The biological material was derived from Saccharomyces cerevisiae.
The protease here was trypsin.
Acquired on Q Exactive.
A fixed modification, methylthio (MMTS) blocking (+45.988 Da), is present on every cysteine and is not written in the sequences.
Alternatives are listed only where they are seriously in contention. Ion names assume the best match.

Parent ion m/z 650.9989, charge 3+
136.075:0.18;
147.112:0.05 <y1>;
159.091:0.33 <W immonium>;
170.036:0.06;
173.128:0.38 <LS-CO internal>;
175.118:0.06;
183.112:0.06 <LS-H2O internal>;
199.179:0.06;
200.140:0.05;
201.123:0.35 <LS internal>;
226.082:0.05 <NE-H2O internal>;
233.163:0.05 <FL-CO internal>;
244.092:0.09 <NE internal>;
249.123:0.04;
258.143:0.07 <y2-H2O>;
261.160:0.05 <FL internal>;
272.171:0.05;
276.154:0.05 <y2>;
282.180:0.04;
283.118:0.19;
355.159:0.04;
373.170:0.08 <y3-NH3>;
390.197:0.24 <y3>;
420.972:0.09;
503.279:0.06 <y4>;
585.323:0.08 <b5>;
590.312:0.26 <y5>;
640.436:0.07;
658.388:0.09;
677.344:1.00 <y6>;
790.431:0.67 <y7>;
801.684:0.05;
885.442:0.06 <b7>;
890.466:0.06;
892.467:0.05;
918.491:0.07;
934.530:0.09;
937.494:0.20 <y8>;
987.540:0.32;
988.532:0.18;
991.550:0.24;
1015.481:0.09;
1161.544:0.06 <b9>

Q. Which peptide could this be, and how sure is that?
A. VKEDLWNEFLSSINEK, probability 99%

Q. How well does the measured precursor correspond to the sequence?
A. Calc. m/z 650.9984, error +0.7 ppm.

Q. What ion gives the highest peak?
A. You are looking at y6 at m/z 677.344, which corresponds to the last 6 residues (SSINEK), charge 1+.

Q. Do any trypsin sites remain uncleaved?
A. 1, after K2.